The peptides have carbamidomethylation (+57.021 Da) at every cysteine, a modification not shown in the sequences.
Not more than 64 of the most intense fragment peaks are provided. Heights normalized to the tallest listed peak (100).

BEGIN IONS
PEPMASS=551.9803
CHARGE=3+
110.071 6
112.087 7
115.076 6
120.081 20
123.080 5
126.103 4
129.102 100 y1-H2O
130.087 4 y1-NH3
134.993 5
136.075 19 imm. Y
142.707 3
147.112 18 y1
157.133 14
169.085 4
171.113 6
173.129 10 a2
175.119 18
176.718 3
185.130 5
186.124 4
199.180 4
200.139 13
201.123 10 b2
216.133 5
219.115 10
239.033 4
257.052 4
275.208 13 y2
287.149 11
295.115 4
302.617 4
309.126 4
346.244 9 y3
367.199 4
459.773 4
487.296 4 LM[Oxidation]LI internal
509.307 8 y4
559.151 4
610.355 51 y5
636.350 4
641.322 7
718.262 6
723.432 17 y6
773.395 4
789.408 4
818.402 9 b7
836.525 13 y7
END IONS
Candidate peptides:
- ISKDNLM[Oxidation]LITYAKK, confident
Mods: oxidation on M7; Explained intensity: 57%; Species: Brachypodium distachyon; Observed mass: 1652.919 Da; Residues the ladder does not order: I1-S2, K3-M7

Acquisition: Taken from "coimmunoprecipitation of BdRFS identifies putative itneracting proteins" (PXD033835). Source organism: Brachypodium distachyon. Peptides were produced with trypsin as the protease. Measurements were performed with Q Exactive HF as the instrument. Fragments with a clear isotope pattern were recalculated as singly charged ions.